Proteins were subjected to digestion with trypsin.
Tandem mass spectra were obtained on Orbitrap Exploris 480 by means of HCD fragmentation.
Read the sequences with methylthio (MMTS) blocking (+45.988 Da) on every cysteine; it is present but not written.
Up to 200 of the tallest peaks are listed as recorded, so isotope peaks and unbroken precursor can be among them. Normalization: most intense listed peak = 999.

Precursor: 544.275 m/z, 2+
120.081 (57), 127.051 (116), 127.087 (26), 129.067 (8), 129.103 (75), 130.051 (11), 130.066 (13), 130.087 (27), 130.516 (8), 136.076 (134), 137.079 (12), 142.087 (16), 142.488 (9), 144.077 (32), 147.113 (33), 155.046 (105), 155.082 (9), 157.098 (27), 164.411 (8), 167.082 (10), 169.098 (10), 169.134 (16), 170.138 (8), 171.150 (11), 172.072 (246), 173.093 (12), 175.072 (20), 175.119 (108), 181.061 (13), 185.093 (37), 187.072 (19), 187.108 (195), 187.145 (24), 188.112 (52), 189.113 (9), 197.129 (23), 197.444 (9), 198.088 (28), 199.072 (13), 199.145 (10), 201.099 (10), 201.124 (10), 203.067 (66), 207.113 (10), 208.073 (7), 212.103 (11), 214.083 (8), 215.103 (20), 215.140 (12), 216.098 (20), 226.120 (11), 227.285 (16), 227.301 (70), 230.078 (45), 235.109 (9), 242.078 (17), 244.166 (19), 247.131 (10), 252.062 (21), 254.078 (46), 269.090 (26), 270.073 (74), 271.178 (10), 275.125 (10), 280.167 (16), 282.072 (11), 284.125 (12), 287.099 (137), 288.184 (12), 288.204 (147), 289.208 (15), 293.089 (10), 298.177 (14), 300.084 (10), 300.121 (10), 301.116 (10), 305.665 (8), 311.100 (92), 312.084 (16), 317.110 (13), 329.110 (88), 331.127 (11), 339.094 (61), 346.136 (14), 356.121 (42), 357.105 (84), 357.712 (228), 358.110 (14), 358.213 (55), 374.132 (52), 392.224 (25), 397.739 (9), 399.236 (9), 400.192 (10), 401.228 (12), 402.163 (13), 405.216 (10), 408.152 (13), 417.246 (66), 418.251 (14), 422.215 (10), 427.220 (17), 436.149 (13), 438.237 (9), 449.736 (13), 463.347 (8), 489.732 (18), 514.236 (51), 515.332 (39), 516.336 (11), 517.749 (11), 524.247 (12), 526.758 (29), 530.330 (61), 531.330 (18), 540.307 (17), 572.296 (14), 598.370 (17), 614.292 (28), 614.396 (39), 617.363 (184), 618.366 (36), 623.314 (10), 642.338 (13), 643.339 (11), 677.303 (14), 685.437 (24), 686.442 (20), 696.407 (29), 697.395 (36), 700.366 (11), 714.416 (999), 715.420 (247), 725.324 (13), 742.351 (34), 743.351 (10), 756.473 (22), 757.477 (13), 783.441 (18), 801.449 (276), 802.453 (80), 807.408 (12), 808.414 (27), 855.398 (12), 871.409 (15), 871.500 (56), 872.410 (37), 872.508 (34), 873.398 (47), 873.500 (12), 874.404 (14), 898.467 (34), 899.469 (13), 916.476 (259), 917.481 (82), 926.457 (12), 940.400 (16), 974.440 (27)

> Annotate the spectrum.
175.119 = y1, 288.204 = y2, 417.246 = y3, 530.330 = y4, 617.363 = y5, 714.416 = y6, 357.712 = y6^2, 801.449 = y7, 401.228 = y7^2, 916.476 = y8, 172.072 = b2, 287.099 = b3, 374.132 = b4, 271.178 = y2-NH3, 399.236 = y3-H2O, 696.407 = y6-H2O, 697.395 = y6-NH3, 783.441 = y7-H2O, 392.224 = y7-H2O^2, 898.467 = y8-H2O, 449.736 = y8-H2O^2, 155.046 = b2-NH3, 269.090 = b3-H2O, 270.073 = b3-NH3, 356.121 = b4-H2O, 357.105 = b4-NH3, 144.077 = a2, 346.136 = a4, 157.098 = int SP-CO, 167.082 = int SP-H2O, 175.072 = int DS-CO, 185.093 = int SP, 201.124 = int SL, 203.067 = int DS, 230.078 = int ND, 280.167 = int PSL-H2O, 298.177 = int PSL, 300.121 = int DSP, 317.110 = int NDS, 427.220 = int PSLE, 540.307 = int PSLEL, 289.208 = y2 13C, 358.110 = b4-NH3 13C, 358.213 = y6^2 13C, 418.251 = y3 13C, 531.330 = y4 13C, 618.366 = y5 13C, 715.420 = y6 13C, 802.453 = y7 13C, 899.469 = y8-H2O 13C, 917.481 = y8 13C

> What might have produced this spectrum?
GNDSPSLELR
Estimated confidence: very high
Not ruled out: none close

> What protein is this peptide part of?
Methylcrotonoyl-CoA carboxylase subunit alpha, mitochondrial (MCCA, Q42523), residues 583 to 592 (shared; other genes: 2).

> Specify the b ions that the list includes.
b2, b3 and b4.